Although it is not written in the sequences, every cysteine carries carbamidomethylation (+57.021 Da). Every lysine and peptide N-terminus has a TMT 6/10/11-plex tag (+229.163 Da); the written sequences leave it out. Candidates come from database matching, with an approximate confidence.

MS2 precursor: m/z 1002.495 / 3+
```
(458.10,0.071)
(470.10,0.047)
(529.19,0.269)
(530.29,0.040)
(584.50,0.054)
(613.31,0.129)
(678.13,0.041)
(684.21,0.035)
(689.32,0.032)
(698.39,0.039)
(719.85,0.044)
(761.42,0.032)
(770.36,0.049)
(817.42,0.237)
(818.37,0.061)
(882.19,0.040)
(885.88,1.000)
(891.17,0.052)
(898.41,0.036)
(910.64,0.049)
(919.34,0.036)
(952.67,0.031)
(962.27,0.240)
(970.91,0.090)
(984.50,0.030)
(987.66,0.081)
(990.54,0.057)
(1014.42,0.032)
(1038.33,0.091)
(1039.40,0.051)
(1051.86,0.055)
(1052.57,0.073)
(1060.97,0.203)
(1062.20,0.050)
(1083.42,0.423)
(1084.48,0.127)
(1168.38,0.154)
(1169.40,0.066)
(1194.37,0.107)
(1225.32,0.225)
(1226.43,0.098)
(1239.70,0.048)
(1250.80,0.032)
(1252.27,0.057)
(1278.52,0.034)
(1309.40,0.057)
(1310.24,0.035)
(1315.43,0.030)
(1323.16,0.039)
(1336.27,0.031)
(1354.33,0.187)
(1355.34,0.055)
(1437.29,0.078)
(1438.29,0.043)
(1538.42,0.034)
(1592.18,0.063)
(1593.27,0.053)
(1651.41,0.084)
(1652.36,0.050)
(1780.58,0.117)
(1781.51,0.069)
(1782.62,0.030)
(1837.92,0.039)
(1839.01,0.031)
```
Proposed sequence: EVAPGSQGQPEGATIEGPGEPGAADLEGR
Estimated confidence: 90%
Formula: C123[13C]4H202N35[15N]O48 | Theoretical neutral mass: 3004.4577 Da | Share of listed intensity explained: 53% | Backbone bonds with an ion: 12 of 28 | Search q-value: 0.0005 | Organism: Mus musculus | Residues whose order the peaks leave open: E1-V2, P4-Q7, G8-Q9, P10-E11, G12-T14, P18-G19, P21-L26, E27-R29
Labelled peaks:
| m/z | ion |
|---|---|
| 1083.42 | b9 |
| 529.19 | b3 |
| 962.27 | y20^2 |
| 817.42 | b15-H2O^2 |
| 1225.32 | y13 |
| 1060.97 | b20^2 |
| 1354.33 | y14 |
| 1168.38 | y12 |
| 613.31 | y13^2 |
| 1084.48 | b9 iso1 |
| 1780.58 | b16 |
| 1226.43 | y13 iso1 |
| 1651.41 | b15 |
| 458.10 | b2 |
| 1781.51 | b16 iso1 |
| 1169.40 | y12 iso1 |
| 1309.40 | b11 |
| 1355.34 | y14 iso1 |
| 1051.86 | b20-H2O^2 |
| 1652.36 | b15 iso1 |
| 530.29 | b3 iso1 |
| 1323.16 | b26^2 |
| 898.41 | b7 |
| 919.34 | b17^2 |
| 1310.24 | b11 iso1 |
| 1538.42 | b14 |
| 1014.42 | y10 |

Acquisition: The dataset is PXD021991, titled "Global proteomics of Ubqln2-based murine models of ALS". Species listed for the study: Homo sapiens and Mus musculus. Sample conditions: material: hippocampus; tmt channels: Ubqln2 knockout and wild type littermates mixed; method: TMT10-plex SPS-MS3, Orbitrap Fusion; fraction: 4. Proteins were subjected to digestion with trypsin. Tandem mass spectra were obtained by CID. Fragment m/z values are accurate only to about 0.5.